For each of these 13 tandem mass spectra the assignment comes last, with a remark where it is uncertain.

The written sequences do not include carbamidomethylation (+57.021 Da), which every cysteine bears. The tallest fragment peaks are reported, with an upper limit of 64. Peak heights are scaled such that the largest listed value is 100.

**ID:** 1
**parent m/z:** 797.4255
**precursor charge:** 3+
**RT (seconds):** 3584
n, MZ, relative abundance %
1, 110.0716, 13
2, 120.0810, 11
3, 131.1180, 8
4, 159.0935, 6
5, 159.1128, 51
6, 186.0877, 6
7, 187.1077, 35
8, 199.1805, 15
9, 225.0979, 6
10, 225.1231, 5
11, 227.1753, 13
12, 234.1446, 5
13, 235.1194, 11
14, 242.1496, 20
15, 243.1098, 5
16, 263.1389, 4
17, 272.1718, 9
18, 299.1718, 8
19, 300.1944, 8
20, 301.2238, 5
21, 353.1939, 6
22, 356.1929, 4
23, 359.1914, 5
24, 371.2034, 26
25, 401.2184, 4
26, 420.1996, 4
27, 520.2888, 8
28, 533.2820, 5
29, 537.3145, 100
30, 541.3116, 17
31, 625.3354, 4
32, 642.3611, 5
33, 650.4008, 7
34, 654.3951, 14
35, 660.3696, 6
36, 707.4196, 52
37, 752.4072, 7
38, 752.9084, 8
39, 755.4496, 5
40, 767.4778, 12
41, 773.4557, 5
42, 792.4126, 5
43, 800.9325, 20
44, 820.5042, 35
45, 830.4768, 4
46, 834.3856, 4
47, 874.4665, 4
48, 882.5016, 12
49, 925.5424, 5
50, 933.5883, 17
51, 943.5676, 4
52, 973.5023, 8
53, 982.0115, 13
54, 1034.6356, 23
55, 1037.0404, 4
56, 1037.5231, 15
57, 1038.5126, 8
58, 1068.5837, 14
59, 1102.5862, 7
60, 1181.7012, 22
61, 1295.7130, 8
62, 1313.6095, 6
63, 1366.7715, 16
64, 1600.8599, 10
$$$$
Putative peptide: SVLQNTFPHANIWDILGIHSK - secure
Annotated peaks:
Imm-H	110.07
Imm-F	120.08
Imm-W	159.09
a2	159.11
int AN	186.09
b2	187.11
int IL-CO	199.18
int HS	225.10
int IL	227.18
y2	234.14
int PH	235.12
int LQ	242.15
int QN	243.11
int ANI	299.17
b3	300.19
y3-H2O	353.19
int LQN	356.19
y3	371.20
int PHAN	420.20
int PHANI	533.28
y5	541.31
b6-H2O	625.34
y6	654.40
y13^2+	752.41
y13^2+ isotope	752.91
y7	767.48
y14-NH3^2+	792.41
y14^2+	800.93
y15^2+	874.47
y8	882.50
y17-NH3^2+	973.50
y17^2+	982.01
y18-H2O^2+	1037.04
y18-NH3^2+	1037.52
y9	1068.58
y19^2+	1102.59
y11	1295.71
y14	1600.86

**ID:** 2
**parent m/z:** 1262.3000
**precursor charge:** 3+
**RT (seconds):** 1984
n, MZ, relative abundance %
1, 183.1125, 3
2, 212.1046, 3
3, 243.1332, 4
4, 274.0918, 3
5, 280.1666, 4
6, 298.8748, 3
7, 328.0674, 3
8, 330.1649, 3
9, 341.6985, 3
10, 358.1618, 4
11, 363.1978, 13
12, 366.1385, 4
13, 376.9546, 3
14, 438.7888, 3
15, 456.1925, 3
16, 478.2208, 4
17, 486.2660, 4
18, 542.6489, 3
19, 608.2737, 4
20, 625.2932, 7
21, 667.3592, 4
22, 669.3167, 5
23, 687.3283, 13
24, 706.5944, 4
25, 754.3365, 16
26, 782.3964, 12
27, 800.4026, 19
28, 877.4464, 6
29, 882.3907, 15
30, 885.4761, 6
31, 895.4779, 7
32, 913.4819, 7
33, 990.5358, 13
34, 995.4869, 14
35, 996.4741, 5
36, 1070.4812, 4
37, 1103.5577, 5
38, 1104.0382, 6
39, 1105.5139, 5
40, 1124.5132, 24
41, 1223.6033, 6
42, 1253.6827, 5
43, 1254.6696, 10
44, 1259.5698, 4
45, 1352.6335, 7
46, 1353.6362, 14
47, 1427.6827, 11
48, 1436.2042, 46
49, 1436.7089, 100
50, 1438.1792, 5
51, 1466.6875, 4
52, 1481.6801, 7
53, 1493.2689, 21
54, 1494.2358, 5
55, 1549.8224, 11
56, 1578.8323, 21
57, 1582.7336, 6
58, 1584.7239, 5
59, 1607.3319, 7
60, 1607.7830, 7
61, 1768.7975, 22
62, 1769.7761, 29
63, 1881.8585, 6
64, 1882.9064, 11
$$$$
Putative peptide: LSELEDLLPSRPEVPNIIGETEEVELQEFDSTR at M+1 - probable
Annotated peaks:
b2-H2O	183.11
int PN	212.10
int EL	243.13
b3	330.16
int LED	358.16
y3	363.20
y4	478.22
y5-NH3	608.27
y5	625.29
b12-NH3^2+	667.36
b6-H2O	669.32
b6	687.33
y6	754.34
b7-H2O	782.40
b7	800.40
y7	882.39
b16^2+	895.48
b8	913.48
y8	995.49
y9	1124.51
y10	1223.60
b11	1253.68
y11	1352.63
y11 isotope	1353.64
y25-NH3^2+	1427.68
y25^2+	1436.20
y25^2+ isotope	1436.71
y12	1481.68
b14	1578.83
y13	1582.73
y15	1768.80
y16	1881.86

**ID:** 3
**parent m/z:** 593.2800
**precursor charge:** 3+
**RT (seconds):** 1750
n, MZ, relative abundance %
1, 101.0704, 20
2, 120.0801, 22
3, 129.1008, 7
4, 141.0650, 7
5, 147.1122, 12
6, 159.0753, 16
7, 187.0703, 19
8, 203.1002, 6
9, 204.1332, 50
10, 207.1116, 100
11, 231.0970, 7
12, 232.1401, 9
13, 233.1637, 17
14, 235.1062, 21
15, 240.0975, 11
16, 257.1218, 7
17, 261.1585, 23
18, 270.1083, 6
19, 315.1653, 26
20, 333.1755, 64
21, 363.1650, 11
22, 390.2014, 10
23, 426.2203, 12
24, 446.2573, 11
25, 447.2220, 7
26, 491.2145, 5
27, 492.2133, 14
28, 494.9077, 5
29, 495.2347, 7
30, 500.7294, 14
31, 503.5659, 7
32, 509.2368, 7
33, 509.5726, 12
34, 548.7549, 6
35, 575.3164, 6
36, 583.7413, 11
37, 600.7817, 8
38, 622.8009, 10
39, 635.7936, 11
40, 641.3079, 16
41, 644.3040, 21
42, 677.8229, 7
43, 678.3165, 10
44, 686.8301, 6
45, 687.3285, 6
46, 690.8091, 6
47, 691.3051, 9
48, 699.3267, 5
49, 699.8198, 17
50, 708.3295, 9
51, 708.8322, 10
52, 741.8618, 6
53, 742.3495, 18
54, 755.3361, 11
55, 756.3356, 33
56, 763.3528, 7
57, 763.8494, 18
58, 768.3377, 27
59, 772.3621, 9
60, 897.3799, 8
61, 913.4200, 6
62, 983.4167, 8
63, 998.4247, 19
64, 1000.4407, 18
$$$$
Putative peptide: SFQQSSLSR(+0.98)DSQGHGR - uncertain; else SFQQSSLSRDSQ(+0.98)GHGR - uncertain
Same sequence; the site is what is uncertain.
Annotated peaks, assuming the first:
Imm-Q	101.07
Imm-F	120.08
a2	207.11
y2	232.14
b2	235.11
int QQ	257.12
b3	363.17
y4	426.22
y9-NH3^2+	492.21
y9^2+	500.73
y10-NH3^2+	548.75
y11^2+	600.78
y12-NH3^2+	635.79
y6	641.31
y12^2+	644.30
y13-H2O^2+	699.33
y13-NH3^2+	699.82
y13^2+	708.33
y13^2+ isotope	708.83
y7	756.34
y14-H2O^2+	763.35
y14-NH3^2+	763.85
y14^2+	772.36
y8	913.42
y9-NH3	983.42
y9	1000.44

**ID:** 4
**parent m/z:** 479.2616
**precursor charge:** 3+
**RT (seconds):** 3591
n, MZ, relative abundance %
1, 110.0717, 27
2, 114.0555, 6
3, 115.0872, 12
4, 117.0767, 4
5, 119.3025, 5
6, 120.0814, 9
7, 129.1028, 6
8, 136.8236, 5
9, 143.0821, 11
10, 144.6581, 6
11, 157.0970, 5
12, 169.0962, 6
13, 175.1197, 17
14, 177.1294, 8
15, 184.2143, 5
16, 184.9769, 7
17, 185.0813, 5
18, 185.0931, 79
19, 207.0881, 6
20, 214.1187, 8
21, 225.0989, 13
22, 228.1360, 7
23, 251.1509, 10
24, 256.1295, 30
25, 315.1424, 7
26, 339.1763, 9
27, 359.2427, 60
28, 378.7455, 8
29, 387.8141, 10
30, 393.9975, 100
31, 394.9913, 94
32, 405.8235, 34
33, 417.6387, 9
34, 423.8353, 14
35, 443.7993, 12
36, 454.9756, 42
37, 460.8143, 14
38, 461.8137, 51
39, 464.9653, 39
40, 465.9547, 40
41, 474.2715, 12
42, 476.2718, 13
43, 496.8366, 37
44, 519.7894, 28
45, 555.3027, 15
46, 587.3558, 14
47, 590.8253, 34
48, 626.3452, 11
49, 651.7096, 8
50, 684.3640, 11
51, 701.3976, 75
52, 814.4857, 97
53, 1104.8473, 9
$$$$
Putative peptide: (+42.01)-AAAAASHLNLDALR - secure
Annotated peaks:
Imm-H	110.07
b1	114.06
int AA-CO	115.09
int AA	143.08
a2	157.10
y1	175.12
b2	185.09
int SH-H2O	207.09
int AAA	214.12
int SH	225.10
a3	228.14
int HL	251.15
b3	256.13
y3	359.24
y4	474.27
y8^2+	476.27
y9^2+	519.79
y10^2+	555.30
y5	587.36
y11^2+	590.83
y12^2+	626.35
y6-NH3	684.36
y6	701.40
y7	814.49

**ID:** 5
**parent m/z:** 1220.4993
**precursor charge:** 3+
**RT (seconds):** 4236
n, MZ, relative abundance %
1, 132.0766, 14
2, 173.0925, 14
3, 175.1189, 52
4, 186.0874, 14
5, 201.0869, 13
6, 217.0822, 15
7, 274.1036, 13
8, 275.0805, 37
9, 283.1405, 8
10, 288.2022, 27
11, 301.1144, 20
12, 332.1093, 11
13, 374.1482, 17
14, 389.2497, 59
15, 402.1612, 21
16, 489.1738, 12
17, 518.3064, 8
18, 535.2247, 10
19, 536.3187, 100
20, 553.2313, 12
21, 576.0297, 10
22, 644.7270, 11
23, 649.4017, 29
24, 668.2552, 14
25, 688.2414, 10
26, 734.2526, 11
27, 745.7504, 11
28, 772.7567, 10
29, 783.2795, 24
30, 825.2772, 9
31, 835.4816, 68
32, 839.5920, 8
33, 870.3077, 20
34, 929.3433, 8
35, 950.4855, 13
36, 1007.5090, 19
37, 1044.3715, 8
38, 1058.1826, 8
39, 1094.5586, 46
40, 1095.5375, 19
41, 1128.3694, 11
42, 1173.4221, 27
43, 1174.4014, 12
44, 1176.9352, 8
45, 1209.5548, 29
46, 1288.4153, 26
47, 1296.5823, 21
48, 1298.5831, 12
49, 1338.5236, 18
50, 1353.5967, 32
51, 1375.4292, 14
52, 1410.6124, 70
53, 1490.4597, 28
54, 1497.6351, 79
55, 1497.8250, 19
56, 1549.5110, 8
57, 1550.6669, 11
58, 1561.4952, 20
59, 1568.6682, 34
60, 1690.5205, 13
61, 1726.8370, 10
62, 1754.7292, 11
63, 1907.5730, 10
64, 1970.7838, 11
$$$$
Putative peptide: AEQSHDDSSSEDSDAETDGQASGGSDSGDWIFTIR - secure
Annotated peaks:
a2	173.09
y1	175.12
int GQ	186.09
b2	201.09
int SE	217.08
int SDA	274.10
y2	288.20
int DGQ	301.11
int SED	332.11
y3	389.25
int TDGQ	402.16
y4-H2O	518.31
b5-H2O	535.22
y4	536.32
b5	553.23
b12^2+	644.73
y5	649.40
b6	668.26
b13^2+	688.24
b14^2+	745.75
b15-NH3^2+	772.76
b7	783.28
y6	835.48
b8	870.31
y7	950.49
y8	1007.51
b10	1044.37
y9	1094.56
b11	1173.42

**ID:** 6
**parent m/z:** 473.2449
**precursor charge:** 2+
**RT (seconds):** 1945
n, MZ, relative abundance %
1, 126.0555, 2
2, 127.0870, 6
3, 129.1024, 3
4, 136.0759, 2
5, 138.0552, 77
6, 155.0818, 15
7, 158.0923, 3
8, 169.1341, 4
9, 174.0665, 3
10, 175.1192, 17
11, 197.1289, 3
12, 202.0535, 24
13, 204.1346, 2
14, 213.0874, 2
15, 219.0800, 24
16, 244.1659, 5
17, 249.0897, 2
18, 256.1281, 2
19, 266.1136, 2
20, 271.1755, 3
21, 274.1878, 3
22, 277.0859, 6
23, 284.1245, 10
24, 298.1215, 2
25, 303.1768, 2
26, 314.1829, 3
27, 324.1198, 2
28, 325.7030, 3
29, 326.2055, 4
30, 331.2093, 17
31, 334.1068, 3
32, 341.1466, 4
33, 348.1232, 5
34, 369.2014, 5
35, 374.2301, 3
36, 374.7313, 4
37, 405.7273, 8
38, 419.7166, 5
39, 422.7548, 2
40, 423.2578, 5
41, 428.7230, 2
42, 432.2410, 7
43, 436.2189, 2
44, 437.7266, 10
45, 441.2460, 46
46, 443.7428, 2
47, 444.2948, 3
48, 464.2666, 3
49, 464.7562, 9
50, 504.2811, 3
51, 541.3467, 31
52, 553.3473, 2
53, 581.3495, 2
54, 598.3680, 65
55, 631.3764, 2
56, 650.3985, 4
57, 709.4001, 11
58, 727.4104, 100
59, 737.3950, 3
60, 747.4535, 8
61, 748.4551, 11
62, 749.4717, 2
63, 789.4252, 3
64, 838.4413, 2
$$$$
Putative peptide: AM(+15.99)EGPLGVR - secure
Annotated peaks:
b2-CH4SO	155.08
y1-NH3	158.09
y1	175.12
b2	219.08
int M(+15.99)E-CO	249.09
y5^2+	271.18
y2	274.19
int M(+15.99)E	277.09
b3-CH4SO	284.12
y3-NH3	314.18
y3	331.21
int M(+15.99)EG	334.11
b4-CH4SO	341.15
b3	348.12
y8-CH4SO^2+	405.73
y8-H2O^2+	428.72
y8^2+	437.73
prec-CH4SO^2+	441.25
y4	444.29
y5	541.35
y6	598.37
y7-H2O	709.40
y7	727.41

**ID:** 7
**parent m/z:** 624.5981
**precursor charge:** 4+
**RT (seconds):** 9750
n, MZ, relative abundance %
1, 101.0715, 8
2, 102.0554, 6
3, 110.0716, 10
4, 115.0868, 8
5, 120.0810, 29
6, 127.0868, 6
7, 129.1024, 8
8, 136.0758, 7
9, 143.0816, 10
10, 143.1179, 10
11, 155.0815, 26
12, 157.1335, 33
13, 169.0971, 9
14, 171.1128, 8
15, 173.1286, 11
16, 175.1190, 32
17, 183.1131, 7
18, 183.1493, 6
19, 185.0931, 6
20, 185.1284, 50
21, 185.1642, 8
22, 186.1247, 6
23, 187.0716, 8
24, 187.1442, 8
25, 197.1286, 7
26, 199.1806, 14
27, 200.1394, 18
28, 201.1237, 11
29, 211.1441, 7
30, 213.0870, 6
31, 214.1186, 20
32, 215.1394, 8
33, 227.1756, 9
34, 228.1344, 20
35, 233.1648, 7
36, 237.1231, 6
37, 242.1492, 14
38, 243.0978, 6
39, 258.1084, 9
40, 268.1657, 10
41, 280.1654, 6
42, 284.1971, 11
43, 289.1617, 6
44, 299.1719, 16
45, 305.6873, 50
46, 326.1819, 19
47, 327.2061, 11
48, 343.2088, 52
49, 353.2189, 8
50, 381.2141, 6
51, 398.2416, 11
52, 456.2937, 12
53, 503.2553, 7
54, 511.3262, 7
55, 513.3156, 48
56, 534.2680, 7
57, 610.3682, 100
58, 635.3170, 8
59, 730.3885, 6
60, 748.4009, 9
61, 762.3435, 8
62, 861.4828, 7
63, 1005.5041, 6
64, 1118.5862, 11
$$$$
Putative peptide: ALVNLAADPGLHETLLAADPGLPAR - probable
Annotated peaks:
Imm-E	102.06
Imm-H	110.07
int AA-CO	115.09
int PG-CO	127.09
int AA	143.08
int GL-CO	143.12
int PG	155.08
a2	157.13
int PA	169.10
int GL	171.11
y1	175.12
int LP-CO	183.15
int DP-CO	185.09
b2	185.13
int VN-CO	186.12
int AD	187.07
int TL-CO	187.14
int TL-H2O	197.13
int LL-CO	199.18
int NL-CO	200.14
int LP	211.14
int DP	213.09
int VN	214.12
int TL	215.14
int LL	227.18
int NL	228.13
int AAD	258.11
int PGL	268.17
b3	284.20
int NLA	299.17
y6^2+	305.69
y3-NH3	326.18
int LVN	327.21
y3	343.21
b4-NH3	381.21
b4	398.24
y4	456.29
b5	511.33
y5	513.32
int PGLHE	534.27
y6	610.37
int PGLHET	635.32

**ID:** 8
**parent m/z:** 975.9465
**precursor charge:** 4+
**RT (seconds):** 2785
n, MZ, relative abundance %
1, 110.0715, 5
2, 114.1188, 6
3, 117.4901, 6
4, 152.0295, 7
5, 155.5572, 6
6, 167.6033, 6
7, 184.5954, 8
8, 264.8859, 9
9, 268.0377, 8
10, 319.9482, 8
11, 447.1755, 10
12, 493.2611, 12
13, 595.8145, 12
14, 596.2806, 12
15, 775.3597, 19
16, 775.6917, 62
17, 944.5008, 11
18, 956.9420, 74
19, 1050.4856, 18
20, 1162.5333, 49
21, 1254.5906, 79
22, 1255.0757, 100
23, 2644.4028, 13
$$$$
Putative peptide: DNTTGSNSSLNTSLPSPGAWPYSASDNSFTNVHSTSAK at M+1 - uncertain; else DN(+0.98)TTGSNSSLNTSLPSPGAWPYSASDNSFTNVHSTSAK - outside chance
Annotated peaks, assuming the first:
Imm-H	110.07
y5	493.26
int PSPGAW	596.28
y22^3+	775.36
y22^3+ isotope	775.69
y18^2+	956.94
y22^2+	1162.53
y24^2+	1254.59

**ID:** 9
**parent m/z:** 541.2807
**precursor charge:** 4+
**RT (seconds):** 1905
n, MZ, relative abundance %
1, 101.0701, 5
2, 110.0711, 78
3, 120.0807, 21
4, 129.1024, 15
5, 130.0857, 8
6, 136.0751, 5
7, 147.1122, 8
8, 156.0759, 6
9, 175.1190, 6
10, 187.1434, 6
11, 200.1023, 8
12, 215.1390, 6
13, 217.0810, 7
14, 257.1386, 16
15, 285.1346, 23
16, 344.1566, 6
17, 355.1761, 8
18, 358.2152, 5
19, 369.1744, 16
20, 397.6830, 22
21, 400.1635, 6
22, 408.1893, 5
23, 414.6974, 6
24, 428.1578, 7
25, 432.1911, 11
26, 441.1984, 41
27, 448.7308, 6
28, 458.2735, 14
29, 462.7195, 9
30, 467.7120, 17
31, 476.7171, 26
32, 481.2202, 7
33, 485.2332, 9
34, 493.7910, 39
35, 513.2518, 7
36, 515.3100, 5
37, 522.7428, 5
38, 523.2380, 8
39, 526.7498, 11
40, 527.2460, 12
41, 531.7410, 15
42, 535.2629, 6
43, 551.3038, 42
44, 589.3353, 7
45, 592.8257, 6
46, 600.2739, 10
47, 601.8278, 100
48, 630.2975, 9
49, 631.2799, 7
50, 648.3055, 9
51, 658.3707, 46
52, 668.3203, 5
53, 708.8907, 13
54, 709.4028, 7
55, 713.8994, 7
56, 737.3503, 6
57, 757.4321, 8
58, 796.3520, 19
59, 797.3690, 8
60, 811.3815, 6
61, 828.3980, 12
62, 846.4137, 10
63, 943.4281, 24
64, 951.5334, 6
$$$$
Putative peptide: QKEFDPTITDASLSLPSRR at M+1 - favoured; else Q(+0.98)KEFDPTITDASLSLPSRR - outside chance
Either deamidation, or the instrument picked a heavier isotope.
Annotated peaks, assuming the first:
a1	101.07
b2-H2O^2+	120.08
y1	175.12
int TI-CO	187.14
int TI	215.14
int TD	217.08
y6^2+	358.22
b3-NH3	369.17
b7-H2O^2+	414.70
y8^2+	458.27
y9^2+	493.79
y4	515.31
y10^2+	551.30
y11-H2O^2+	592.83
y11^2+	601.83
b5-H2O	630.30
b5-NH3	631.28
b5	648.31
y12^2+	658.37
y13^2+	708.89
y14^2+	757.43
b7-H2O	828.40
b7	846.41

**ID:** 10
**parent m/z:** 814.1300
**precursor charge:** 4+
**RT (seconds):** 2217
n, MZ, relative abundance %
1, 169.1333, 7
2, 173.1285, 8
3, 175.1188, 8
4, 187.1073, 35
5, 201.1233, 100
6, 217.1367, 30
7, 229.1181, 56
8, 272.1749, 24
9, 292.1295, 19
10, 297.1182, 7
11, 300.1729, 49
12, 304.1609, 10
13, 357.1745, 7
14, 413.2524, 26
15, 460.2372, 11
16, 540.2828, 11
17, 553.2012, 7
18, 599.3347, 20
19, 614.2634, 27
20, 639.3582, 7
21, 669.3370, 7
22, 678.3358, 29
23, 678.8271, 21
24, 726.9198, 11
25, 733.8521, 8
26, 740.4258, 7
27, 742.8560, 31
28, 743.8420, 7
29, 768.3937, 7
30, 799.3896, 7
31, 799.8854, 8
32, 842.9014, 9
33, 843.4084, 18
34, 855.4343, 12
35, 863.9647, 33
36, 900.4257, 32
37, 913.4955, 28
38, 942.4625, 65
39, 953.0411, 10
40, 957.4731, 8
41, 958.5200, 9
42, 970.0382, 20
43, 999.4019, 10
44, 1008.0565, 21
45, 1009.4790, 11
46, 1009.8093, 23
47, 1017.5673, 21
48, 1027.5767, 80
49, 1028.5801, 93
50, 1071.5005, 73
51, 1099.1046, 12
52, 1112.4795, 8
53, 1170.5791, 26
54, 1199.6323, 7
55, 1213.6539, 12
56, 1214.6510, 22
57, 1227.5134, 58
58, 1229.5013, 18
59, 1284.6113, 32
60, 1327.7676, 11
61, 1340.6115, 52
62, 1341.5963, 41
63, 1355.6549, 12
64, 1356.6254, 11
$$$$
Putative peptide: DLAMMIHDQGDLIDSIEANVESSEVHVER at M+1 - probable
Annotated peaks:
y1	175.12
a2	201.12
b2	229.12
y2	304.16
y4	540.28
b11^2+	614.26
y5	639.36
y12-H2O^2+	669.34
y12^2+	678.34
y13-H2O^2+	733.85
y13^2+	742.86
y6	768.39
y14^2+	799.39
y14^2+ isotope	799.89
y15^2+	842.90
y15^2+ isotope	843.41
y7	855.43
y16^2+	900.43
y8	942.46
y9	1071.50
b10	1112.48
y10	1170.58
b11	1227.51
y11	1284.61
b12	1340.61
y12	1355.65
Further peaks fit a co-eluting peptide: WLLWPMLFPVAPR, charge 2, m/z 813.46; its peaks: b2 300.17, b3 413.25, b4 599.33, y9 1027.58, y10 1213.65

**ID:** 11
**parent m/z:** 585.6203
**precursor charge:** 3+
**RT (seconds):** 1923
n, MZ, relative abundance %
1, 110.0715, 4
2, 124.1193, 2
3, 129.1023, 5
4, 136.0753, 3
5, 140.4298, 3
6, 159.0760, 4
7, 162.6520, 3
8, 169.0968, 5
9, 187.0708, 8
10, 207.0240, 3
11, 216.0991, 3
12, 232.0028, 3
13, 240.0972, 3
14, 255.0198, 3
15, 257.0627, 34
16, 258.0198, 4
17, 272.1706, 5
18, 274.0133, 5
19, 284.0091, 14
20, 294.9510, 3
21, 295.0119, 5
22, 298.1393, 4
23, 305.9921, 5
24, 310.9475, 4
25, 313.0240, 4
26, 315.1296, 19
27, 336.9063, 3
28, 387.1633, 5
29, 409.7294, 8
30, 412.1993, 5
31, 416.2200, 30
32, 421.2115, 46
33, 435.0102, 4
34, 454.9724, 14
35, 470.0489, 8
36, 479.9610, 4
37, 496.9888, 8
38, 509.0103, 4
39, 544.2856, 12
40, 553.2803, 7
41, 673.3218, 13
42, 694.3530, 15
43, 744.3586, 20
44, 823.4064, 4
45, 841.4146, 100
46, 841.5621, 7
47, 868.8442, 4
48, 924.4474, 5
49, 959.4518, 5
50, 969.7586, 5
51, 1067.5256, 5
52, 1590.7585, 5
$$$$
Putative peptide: GEQVSQNGLPAEQGSPR at M+1 - probable
Annotated peaks:
a2	159.08
int PA	169.10
b2	187.07
int SQ	216.10
y2	272.17
int PAE	298.14
b3	315.13
int SQNG	387.16
y8-H2O^2+	412.20
y4	416.22
y8^2+	421.21
y5	544.29
y6	673.32
y7	744.36
y8-H2O	823.41
y8	841.41

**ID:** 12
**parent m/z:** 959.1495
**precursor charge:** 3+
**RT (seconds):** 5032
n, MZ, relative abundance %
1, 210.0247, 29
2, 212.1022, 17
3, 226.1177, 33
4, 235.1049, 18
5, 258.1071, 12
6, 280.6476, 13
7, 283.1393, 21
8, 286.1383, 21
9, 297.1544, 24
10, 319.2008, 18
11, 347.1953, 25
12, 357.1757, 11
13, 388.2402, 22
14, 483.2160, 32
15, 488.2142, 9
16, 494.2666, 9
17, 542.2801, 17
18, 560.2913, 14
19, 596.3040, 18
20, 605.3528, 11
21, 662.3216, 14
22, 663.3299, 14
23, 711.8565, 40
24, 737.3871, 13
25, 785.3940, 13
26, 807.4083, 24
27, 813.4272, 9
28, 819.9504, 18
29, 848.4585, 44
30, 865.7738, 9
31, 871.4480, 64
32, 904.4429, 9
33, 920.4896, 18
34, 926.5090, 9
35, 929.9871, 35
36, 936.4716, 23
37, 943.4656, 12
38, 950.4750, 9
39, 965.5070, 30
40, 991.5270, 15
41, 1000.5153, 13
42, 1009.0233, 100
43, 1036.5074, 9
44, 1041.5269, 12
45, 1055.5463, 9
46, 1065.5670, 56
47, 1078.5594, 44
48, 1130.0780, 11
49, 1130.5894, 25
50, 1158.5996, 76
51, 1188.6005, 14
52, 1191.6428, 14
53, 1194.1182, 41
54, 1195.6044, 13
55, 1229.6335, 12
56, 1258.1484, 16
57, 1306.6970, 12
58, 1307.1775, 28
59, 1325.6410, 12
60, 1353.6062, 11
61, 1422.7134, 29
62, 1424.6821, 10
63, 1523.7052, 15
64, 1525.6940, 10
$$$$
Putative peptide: DFPGAAGEISAYGPGLVSIAVVQDGDGRR at M+1 - probable
Annotated peaks:
int GPG	212.10
int PGA	226.12
a2	235.10
int AGE	258.11
y5^2+	280.65
int PGAA	297.15
y3	388.24
int PGAAGE	483.22
b5	488.21
y5-H2O	542.28
y5	560.29
y16^2+	819.95
y17^2+	848.46
y27^3+	871.45
y18^2+	929.99
y19^2+	965.51
y20-NH3^2+	1000.52
y20^2+	1009.02
y21^2+	1065.57
y22^2+	1130.08
y22^2+ isotope	1130.59
y23^2+	1158.60
y24^2+	1194.12
y25^2+	1229.63
y26^2+	1258.15

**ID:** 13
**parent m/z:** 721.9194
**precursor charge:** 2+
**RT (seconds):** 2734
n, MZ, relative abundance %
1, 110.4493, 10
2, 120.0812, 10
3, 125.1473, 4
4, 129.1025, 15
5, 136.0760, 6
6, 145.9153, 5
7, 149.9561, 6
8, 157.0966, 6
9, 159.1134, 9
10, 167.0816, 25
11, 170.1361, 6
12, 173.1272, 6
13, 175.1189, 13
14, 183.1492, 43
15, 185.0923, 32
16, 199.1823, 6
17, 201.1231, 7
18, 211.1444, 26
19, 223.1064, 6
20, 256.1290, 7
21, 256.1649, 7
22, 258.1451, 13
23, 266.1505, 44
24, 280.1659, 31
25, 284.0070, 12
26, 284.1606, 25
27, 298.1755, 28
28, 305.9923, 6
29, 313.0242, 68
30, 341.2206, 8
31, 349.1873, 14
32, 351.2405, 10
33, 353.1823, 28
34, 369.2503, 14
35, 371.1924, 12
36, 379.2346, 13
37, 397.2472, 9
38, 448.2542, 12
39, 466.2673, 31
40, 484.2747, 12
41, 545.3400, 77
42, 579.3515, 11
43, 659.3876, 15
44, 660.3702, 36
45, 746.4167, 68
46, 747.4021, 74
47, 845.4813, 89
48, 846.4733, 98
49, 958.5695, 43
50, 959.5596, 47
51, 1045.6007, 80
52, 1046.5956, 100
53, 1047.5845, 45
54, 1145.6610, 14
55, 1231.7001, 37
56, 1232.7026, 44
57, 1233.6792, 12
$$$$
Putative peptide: LPSVSIVSN(+0.98)GSLIR - probable; else LPSVSIVSNGSLIR at M+1 - outside chance
Either deamidation, or the instrument picked a heavier isotope.
Annotated peaks, assuming the first:
int PS-CO	157.10
int PS-H2O	167.08
int SI-CO	173.13
y1	175.12
a2	183.15
int PS	185.09
int SI	201.12
b2	211.14
int GSL	258.15
int PSV-H2O	266.15
b3-H2O	280.17
int PSV	284.16
b3	298.18
a4	369.25
int PSVS	371.19
b4-H2O	379.23
b4	397.25
b5-H2O	466.27
b5	484.27
y5	545.34
b6-H2O	579.35
y6	660.37
y7	747.40
y8	846.47
y9	959.56
y10	1046.60
y11	1145.66
y12	1232.70

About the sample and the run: The origin of the sample is Homo sapiens. Enzymatic digestion was performed using trypsin. Frag. method: HCD.